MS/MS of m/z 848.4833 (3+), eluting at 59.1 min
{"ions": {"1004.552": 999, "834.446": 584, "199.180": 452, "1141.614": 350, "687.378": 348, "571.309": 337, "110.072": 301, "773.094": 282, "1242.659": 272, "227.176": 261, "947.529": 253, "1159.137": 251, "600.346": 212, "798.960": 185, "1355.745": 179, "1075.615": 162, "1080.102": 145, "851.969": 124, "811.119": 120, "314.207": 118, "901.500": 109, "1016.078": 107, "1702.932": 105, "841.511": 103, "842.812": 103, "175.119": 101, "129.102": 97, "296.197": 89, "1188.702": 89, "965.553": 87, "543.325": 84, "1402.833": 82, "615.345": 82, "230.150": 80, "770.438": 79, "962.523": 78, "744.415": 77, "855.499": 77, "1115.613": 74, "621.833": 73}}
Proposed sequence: LLSAGATKVYAILTHGIFSGPAISR
Conf.: 0.99
PTMs: none; Chemical formula: C117H191N31O32; Mass error: +0.4 ppm; Backbone bonds with an ion: 18 of 24; Protein match: Ribose-phosphate pyrophosphokinase 2 (PRPS2, P11908); Residues: 236-260; Species: Homo sapiens; Residues the ladder does not order: G5-A6, Y10-A11, P21-S24
Interpreted peaks: 175.12: y1, 543.33: y5, 600.35: y6, 687.38: y7, 834.45: y8, 947.53: y9, 1004.55: y10, 1141.61: y11, 571.31: y11 2+, 1242.66: y12, 621.83: y12 2+, 1355.75: y13, 1702.93: y16, 851.97: y16 2+, 901.50: y17 2+, 965.55: y18 2+, 1016.08: y19 2+, 1080.10: y21 2+, 1115.61: y22 2+, 1159.14: y23 2+, 773.09: y23 3+, 227.18: b2, 314.21: b3, 841.51: b9, 1075.62: b11, 1188.70: b12, 1402.83: b14, 798.96: b16 2+, 855.50: b17 2+, 296.20: b3-H2O, 199.18: a2, 842.81: parent-NH3 3+, 230.15: internal TK, 110.07: imm. H

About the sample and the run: The material is from Homo sapiens. The proteins were cleaved with trypsin. Fragmentation type: HCD.